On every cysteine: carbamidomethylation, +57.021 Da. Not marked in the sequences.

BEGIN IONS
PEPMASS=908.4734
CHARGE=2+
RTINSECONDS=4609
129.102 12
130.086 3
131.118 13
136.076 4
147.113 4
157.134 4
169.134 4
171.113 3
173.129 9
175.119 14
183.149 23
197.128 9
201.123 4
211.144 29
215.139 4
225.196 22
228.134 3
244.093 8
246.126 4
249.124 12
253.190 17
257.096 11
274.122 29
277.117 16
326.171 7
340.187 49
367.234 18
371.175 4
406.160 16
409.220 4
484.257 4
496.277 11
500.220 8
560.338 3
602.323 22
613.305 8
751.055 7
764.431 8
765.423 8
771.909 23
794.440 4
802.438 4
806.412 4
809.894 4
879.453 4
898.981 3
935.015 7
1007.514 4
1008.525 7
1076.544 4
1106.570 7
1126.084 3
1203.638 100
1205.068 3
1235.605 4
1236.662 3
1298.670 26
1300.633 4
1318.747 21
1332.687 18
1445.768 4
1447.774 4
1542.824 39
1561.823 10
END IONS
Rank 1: LCPLEPVQDELLYAR - confident, 99%
Chemical formula: C81H130N20O25S; Calculated monoisotopic mass: 1814.9237 Da; Mass error: +4.7 ppm; Explained intensity: 48%; Observed mass: 1814.932 Da; Order not fixed by the main ion series: L1-C2, E10-L12, Y13-A14
Explained peaks: y10+ at 1203.638 | int PLE at 340.187 | y13+ at 1542.824 | b2+ at 274.122 | y13++ at 771.909 | y10++ at 602.323 | y11+ at 1332.687 | y1+ at 175.119 | int CPLE at 500.220 | y6+ at 764.431 | b5+ at 613.305 | y9+ at 1106.570 | int EPV at 326.171 | Imm-Y at 136.076 | b3+ at 371.175 | y3+ at 409.220 | b4+ at 484.257 | a2+ at 246.126 | y8+ at 1007.514 | y12+ at 1445.768 | y7+ at 879.453

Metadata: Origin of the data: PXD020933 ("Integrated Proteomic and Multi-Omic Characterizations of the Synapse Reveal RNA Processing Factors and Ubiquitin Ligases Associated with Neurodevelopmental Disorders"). The study's record names Homo sapiens and Mus musculus. Protease: trypsin. Instrument: Q Exactive; fragmentation: HCD.